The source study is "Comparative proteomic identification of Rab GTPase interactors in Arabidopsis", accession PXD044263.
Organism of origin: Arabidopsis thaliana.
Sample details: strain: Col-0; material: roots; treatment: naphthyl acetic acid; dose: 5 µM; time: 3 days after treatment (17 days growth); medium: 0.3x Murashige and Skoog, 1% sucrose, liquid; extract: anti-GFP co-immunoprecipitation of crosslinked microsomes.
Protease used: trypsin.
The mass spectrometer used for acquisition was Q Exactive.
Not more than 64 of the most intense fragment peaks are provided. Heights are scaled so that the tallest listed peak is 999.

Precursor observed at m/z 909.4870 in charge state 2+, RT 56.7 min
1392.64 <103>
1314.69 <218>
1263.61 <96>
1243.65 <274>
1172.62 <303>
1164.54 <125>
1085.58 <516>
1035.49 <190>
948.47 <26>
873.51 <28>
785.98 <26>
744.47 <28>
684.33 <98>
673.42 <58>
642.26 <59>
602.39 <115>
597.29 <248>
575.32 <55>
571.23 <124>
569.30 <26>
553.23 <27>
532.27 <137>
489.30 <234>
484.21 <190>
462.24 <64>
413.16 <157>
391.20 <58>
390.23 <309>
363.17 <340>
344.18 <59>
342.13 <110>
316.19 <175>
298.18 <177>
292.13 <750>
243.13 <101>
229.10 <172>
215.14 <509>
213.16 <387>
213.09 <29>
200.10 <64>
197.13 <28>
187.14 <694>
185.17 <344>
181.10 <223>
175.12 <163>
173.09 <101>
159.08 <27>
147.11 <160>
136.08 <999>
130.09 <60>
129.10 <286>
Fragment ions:
147.11  y1
390.23  y4
489.30  y5
602.39  y6
673.42  y7
744.47  y8
873.51  y9
1085.58  y11
1172.62  y12
1243.65  y13
1314.69  y14
213.16  b2
575.32  b5
129.10  y1-H2O
130.09  y1-NH3
185.17  a2
159.08  int AS
173.09  int TA
200.10  int QA
213.09  int PD
292.13  int YQ
342.13  int PDE
363.17  int YQA
391.20  int VYQ
413.16  int PDEA
484.21  int PDEAA
597.29  int PDEAAL
136.08  immonium Y
ID: IVYQAASPDEAALVTAAK
Match probability: 99%
Alternatives: none
Modifications: none
Monoisotopic mass: 1816.9571 Da
Error: +1.3 ppm
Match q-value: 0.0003
Organism: Arabidopsis thaliana
Measured neutral mass: 1816.959 Da
Order not fixed by the main ion series: I1-V2, Y3-Q4, P8-D9, T15-A17